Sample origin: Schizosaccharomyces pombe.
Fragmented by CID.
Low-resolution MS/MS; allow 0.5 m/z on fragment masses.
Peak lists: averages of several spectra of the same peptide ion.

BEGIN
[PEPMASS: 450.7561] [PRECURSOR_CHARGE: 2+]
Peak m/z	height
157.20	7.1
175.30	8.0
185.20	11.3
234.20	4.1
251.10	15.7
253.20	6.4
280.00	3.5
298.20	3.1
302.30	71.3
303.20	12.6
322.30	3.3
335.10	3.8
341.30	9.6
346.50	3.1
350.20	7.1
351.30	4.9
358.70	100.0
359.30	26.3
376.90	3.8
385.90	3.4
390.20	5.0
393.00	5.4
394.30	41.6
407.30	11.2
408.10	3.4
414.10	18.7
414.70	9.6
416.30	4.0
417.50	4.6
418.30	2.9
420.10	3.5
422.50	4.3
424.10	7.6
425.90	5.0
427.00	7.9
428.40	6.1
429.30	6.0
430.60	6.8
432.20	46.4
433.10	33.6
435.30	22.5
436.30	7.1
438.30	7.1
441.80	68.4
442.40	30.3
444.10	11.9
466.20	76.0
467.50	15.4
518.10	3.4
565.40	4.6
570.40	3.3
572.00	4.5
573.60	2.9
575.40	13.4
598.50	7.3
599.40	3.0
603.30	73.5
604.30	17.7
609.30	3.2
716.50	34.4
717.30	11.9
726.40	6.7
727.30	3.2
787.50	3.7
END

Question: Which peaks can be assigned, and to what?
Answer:
303.20,y2 +QR
466.20,y3 +Y
603.30,y4 +H
302.30,y4^2
716.50,y5 +L
358.70,y5^2
787.50,y6 +A
394.30,y6^2
185.20,b2 +LA
298.20,b3 +L
435.30,b4 +H
598.50,b5 +Y
726.40,b6 +Q
407.30,a4
570.40,a5
441.80,p-H2O^2
436.30,b4+i
599.40,b5+i
604.30,y4+i
727.30,b6+i

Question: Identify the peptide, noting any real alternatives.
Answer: LALHYQR
Confidence in the match: 99%

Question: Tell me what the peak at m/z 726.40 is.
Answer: Ion: b6. m/z: 726.40. Corresponds to the first 6 residues (LALHYQ), charge 1+.

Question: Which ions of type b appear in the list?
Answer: b2, b3, b4, b5 and b6.

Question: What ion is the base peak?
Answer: Peak m/z 358.70 -> y5^2: the last 5 residues (LHYQR), charge 2+.

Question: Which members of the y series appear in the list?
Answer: y2, y3, y4, y5 and y6.